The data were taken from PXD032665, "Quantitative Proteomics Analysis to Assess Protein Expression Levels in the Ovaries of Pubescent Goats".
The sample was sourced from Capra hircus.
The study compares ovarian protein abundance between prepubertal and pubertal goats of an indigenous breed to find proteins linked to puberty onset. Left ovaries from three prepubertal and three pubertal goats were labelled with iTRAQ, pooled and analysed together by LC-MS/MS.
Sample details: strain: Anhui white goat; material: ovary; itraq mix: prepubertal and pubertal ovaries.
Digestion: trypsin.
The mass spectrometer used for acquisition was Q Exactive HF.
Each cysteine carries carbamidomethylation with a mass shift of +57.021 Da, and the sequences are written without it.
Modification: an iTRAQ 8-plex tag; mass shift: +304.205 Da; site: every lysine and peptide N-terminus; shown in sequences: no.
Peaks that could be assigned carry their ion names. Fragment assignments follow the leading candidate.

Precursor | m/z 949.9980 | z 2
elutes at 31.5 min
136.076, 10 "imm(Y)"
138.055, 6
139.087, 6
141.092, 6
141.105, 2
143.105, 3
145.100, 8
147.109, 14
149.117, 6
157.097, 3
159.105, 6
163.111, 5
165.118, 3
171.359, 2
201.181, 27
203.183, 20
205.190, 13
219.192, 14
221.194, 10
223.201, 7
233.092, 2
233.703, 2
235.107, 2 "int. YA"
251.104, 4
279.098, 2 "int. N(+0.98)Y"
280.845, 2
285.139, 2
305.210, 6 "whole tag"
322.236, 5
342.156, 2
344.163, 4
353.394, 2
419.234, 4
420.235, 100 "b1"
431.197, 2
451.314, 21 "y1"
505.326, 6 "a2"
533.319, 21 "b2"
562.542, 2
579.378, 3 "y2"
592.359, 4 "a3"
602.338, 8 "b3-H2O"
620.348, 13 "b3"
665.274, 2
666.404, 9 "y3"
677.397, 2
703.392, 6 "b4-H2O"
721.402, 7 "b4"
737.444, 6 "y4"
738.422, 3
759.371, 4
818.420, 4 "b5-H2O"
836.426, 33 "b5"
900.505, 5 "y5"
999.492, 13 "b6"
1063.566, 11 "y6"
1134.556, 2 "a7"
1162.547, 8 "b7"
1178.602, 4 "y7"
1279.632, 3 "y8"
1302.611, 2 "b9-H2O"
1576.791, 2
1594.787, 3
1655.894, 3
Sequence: DISTN(+0.98)YYASQK (confident)
Modified residues: deamidation on N5 | Formula: C70[13C]14H131N19[15N]2O28 | Intensity explained: 59% | Cleavages seen: 10 of 10 | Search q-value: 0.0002 | Protein match: Endoplasmin (HSP90B1, A0A452E1J7) | Measured neutral mass: 1897.981 Da | Residues whose order the peaks leave open: none